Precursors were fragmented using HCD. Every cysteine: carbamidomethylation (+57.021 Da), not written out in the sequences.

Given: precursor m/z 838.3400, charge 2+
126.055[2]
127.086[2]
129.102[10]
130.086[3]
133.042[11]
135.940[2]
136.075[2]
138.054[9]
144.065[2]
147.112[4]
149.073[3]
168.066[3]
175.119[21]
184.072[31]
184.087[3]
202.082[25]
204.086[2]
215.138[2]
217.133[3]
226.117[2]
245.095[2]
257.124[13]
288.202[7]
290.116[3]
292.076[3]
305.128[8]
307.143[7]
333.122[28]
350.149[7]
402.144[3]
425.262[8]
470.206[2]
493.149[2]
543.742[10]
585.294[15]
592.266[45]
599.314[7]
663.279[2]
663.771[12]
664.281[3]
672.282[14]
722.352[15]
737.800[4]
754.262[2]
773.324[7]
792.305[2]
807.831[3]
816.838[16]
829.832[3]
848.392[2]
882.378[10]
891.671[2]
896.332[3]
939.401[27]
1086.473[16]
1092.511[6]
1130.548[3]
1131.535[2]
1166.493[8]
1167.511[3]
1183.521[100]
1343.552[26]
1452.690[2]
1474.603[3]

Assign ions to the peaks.
immonium C(cam): 133.042
y1: 175.119
b2-H2O: 184.072
b2: 202.082
y2: 288.202
int MC: 292.076
a3: 305.128
b3: 333.122
y3: 425.262
y7^2: 470.206
b4: 493.149
y8^2: 543.742
y4: 585.294
y9^2: 592.266
y10-NH3^2: 663.771
y10^2: 672.282
y5: 722.352
y11^2: 737.800
y12^2: 773.324
precursor-NH3^2: 829.832
y6: 882.378
y7: 939.401
y8: 1086.473
y9-NH3: 1166.493
y9: 1183.521
y10: 1343.552
y11: 1474.603

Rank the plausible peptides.
[+43.0058]-SAMCPFGCHCHLR (99%)

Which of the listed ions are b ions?
b2, b3 and b4.

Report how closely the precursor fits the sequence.
The calculated m/z equals 838.3391; accordingly, the error equals +1.1 ppm.

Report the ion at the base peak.
m/z 1183.521, ion y9, the last 9 residues (PFGCHCHLR), charge 1+.